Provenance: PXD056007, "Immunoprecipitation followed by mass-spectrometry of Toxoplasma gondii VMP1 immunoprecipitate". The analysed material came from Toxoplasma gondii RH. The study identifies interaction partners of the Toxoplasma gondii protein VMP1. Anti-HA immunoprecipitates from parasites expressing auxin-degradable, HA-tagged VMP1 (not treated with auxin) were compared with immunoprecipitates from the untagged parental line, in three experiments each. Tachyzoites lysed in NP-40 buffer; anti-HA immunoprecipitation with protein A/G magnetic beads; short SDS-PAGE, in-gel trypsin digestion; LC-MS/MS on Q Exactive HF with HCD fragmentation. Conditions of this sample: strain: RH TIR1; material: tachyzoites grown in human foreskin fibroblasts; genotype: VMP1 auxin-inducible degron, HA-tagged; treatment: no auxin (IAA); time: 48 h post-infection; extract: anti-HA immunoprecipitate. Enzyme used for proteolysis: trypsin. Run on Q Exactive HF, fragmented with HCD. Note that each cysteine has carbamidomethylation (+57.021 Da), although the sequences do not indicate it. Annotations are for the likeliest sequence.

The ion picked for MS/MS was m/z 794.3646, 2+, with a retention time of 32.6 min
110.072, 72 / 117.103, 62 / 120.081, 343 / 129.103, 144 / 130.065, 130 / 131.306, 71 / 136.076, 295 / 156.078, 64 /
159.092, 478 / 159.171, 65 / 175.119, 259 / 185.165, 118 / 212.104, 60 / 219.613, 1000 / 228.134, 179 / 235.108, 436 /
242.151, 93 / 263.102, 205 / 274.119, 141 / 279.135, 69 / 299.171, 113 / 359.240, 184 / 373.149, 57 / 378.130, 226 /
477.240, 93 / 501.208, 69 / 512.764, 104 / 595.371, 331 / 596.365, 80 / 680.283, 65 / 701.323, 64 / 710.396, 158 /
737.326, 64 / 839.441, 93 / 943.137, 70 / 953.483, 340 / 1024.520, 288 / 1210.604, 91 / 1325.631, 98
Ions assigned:
ion	m/z
y1	175.119
y3	359.240
y5	595.371
y6	710.396
y7	839.441
y8	953.483
y8++	477.240
y9	1024.520
y9++	512.764
y10	1210.604
y11	1325.631
b2	263.102
b3	378.130
a2	235.108
int WANE	501.208
Imm-H	110.072
Imm-F	120.081
Imm-W	159.092
Potential peptides:
  DFDWANEDHVALR (confidence 0.99)
Modified residues: none
Cleavages seen: 9 of 12
Observed mass: 1586.715 Da
Order not fixed by the main ion series: D1-F2, H9-V10, A11-L12